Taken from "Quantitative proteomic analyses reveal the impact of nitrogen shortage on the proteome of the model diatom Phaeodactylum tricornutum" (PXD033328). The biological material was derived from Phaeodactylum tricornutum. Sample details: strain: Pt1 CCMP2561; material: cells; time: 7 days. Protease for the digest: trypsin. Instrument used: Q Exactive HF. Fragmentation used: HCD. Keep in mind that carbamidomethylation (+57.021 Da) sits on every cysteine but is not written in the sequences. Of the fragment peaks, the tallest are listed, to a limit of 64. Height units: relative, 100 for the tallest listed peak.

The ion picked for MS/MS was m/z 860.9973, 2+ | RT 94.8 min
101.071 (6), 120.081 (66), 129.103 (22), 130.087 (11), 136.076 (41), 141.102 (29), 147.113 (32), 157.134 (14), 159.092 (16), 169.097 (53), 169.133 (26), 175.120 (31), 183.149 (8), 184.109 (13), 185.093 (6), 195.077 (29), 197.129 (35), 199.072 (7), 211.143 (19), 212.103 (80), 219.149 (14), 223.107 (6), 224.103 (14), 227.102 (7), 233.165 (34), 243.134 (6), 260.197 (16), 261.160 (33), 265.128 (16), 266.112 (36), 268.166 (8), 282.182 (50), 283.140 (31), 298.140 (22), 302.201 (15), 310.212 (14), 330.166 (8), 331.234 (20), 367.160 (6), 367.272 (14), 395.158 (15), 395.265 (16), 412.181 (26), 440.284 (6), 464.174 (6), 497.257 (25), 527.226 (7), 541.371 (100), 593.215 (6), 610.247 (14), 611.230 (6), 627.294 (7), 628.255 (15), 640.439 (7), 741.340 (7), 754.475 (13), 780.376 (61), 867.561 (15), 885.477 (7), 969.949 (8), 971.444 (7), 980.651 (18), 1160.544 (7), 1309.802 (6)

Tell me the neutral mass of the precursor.
1719.980 Da, which is the difference m/z − 1.00728 multiplied by 2.

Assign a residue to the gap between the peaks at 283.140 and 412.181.
Observed difference: 129.041. Matching residue: glutamate (E). Residue mass: 129.043.

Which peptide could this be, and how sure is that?
1. NPAESEIIINVPLAIK, probability 0.99

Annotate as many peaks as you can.
129.10  y1-H2O
130.09  y1-NH3
147.11  y1
184.11  a2
195.08  b2-NH3
212.10  b2
260.20  y2
265.13  b3-H2O
266.11  b3-NH3
282.18  int(PLA)
283.14  b3
298.14  int(PAE)
310.21  int(VPL)
330.17  int(SEI)
331.23  y3
395.16  b4-NH3
395.27  int(PLAI)
412.18  b4
440.28  int(IINV)
541.37  y5
610.25  b6-H2O
611.23  b6-NH3
627.29  int(PAESEI)
628.26  b6
640.44  y6
741.34  b7
754.48  y7
867.56  y8
980.65  y9
1309.80  y12

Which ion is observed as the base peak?
The ion y5 accounts for m/z 541.371: the last 5 residues (PLAIK), charge 1+.

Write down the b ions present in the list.
b2, b3, b4, b6 and b7.